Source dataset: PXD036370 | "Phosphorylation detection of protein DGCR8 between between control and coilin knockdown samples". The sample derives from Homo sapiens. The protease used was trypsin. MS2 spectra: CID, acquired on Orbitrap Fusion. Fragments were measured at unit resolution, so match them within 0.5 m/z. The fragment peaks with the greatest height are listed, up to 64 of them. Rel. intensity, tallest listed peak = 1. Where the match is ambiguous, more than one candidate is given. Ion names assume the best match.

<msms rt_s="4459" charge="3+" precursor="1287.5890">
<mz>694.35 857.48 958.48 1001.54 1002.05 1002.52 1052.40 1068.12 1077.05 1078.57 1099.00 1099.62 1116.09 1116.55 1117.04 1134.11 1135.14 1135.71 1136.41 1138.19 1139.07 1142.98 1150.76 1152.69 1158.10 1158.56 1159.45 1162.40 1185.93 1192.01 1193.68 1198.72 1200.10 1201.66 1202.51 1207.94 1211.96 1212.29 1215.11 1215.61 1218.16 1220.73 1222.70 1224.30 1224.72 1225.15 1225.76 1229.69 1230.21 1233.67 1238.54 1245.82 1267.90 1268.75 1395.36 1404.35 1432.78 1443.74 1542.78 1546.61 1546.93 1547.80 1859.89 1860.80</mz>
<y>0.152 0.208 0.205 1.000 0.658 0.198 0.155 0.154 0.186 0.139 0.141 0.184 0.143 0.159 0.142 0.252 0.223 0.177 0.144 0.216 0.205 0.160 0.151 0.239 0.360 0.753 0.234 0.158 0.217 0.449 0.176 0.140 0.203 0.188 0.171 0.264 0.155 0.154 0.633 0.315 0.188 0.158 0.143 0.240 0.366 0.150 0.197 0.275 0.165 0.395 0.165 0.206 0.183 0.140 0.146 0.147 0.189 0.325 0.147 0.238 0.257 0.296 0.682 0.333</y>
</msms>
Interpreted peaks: 694.35: y8, 857.48: y9, 958.48: y10, 1229.69: y13, 1443.74: y15, 1542.78: y16, 1001.54: y21²⁺, 1158.10: y24²⁺, 1215.11: y25²⁺, 1152.69: b9, 1432.78: b11, 1546.61: b12, 1859.89: b15, 1116.55: b19²⁺, 1135.71: b9-NH3, 1860.80: b15 13C
Sequence: VRPVYNFFEC[+47.9847]ENPSEPFGASVTIDGVTYGSGTASSK
Probability correct: 0.35